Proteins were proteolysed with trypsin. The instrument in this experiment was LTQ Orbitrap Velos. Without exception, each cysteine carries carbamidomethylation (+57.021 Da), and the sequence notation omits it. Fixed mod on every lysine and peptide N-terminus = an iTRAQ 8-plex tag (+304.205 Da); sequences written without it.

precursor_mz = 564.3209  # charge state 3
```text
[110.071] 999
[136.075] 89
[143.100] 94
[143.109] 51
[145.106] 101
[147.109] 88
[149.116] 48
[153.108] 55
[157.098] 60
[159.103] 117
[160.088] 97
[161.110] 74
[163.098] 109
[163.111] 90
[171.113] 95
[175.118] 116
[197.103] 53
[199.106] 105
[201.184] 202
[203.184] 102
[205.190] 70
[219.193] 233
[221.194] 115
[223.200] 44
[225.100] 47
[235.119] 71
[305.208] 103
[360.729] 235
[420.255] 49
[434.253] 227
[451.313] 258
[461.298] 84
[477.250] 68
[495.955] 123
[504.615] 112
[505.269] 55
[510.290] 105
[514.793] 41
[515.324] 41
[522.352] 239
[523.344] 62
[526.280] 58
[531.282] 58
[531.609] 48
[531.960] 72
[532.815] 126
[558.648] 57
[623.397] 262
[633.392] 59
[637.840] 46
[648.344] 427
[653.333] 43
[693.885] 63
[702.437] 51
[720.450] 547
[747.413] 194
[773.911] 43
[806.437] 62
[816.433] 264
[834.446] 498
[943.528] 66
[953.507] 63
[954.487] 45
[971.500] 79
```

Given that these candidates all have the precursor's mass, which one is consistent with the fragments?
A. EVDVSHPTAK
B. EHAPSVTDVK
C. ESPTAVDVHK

Option: A; peptide: EVDVSHPTAK. Matched b and y ions per candidate: 10 for A, 2 for B and 2 for C.

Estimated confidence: secure
Marked peaks: {"451.313": "y1", "522.352": "y2", "623.397": "y3", "720.450": "y4", "360.729": "y4++", "434.253": "b1", "648.344": "b3", "747.413": "b4", "834.446": "b5", "971.500": "b6", "702.437": "y4-H2O", "420.255": "y5-H2O++", "816.433": "b5-H2O", "477.250": "b6-H2O++", "558.648": "precursor-NH3+++", "171.113": "internal PT-CO", "199.106": "internal PT", "235.119": "internal HP", "110.071": "imm. H", "305.208": "cleaved tag"}